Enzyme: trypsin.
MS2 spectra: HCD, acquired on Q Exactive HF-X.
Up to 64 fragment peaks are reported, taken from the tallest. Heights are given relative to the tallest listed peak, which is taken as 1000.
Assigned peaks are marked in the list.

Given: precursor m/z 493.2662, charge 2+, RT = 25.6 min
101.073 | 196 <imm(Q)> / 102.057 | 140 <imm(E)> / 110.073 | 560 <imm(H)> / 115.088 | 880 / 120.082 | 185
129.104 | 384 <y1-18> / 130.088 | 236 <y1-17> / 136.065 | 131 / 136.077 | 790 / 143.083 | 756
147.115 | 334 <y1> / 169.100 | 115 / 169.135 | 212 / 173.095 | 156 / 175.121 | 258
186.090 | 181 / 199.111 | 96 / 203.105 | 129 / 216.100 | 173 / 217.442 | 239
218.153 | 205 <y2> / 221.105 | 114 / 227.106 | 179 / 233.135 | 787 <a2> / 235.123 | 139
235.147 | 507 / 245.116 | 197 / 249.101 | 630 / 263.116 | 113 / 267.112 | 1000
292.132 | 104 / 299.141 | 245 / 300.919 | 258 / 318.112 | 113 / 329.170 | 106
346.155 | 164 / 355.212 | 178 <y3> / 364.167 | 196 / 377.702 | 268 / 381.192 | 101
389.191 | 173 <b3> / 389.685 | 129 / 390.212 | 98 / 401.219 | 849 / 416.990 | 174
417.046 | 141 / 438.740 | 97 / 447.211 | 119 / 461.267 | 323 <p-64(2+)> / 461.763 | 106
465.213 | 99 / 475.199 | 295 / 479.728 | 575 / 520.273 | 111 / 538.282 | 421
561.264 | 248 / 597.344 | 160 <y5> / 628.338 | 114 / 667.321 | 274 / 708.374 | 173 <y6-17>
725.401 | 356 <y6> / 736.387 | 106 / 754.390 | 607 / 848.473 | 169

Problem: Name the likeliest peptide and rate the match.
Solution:
#1 M(ox)IQELHAK (firm)

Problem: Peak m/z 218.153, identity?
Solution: m/z 218.153 is identified as y2, representing the last 2 residues (AK), charge 1+.